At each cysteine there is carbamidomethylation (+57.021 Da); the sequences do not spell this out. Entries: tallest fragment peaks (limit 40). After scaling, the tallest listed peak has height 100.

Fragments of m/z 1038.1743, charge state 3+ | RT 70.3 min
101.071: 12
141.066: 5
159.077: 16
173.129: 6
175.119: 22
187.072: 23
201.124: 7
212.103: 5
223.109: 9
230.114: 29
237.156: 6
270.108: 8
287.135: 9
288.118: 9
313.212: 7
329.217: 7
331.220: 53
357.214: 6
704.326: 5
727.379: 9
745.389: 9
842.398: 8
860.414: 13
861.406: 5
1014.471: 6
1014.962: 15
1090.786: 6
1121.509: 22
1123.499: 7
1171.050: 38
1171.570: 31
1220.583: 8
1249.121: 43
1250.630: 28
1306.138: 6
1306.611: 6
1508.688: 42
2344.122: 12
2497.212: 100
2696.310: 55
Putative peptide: GETQSLGVVTIGTVFDEQIYDDIEGDRR (fairly high, 90%)
Formula: C133H210N36O50
Theoretical neutral mass: 3111.4997 Da
Mass error: +0.5 ppm
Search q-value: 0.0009
Source protein: Polyribonucleotide nucleotidyltransferase (pnp, S6A3D1)
Residues: 345-372
Precursor neutral mass: 3111.501 Da
Order taken from the database: G1-E2, Q4-L6, V9-I11, G12-D16, E17-D21, I23-D26
Identified fragments: 101.071 imm Q, 159.077 a2, 173.129 internal SL-CO, 175.119 y1, 187.072 b2, 201.124 internal SL, 212.103 internal TQ-H2O, 230.114 internal TQ, 270.108 b3-H2O, 288.118 b3, 331.220 y2, 357.214 internal SLGV, 727.379 y6-H2O, 745.389 y6, 842.398 y7-H2O, 860.414 y7, 1014.471 y17(2+), 1171.050 y20(2+), 1220.583 y21(2+), 1249.121 y22(2+), 1508.688 y12, 2497.212 y22

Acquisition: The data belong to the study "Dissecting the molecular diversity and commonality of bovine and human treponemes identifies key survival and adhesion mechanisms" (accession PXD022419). The sample: organism: Treponema pedis; material: cell pellet. Proteins were proteolysed with trypsin. Spectra from Q Exactive.